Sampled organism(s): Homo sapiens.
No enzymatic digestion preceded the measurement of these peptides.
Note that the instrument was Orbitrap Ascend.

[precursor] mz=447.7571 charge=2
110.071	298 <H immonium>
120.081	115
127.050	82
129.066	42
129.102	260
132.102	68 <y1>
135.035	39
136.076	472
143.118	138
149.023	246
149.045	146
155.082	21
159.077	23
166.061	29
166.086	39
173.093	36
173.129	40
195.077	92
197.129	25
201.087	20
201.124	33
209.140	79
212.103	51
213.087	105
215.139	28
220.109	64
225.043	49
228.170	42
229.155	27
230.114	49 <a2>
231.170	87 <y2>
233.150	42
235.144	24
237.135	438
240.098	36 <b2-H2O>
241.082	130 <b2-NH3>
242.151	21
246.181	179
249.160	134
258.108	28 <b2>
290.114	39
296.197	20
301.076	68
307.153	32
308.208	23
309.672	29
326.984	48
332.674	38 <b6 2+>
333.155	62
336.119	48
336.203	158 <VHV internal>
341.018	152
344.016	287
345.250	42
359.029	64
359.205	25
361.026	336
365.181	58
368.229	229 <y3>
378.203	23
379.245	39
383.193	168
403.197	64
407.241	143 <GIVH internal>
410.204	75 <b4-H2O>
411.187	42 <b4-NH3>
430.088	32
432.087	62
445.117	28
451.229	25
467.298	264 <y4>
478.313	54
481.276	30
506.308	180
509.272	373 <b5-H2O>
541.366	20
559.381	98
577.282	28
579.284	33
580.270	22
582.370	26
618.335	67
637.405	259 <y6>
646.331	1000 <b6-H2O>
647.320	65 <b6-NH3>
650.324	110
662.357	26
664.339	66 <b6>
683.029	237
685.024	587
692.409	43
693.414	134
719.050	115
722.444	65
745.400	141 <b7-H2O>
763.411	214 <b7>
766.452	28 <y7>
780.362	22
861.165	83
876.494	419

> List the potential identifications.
{"QEGIVHVL": "99%"}

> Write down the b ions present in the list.
b2, b6 and b7.

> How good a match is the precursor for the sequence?
That is an error of +2.9 ppm, since the calculated m/z is 447.7558.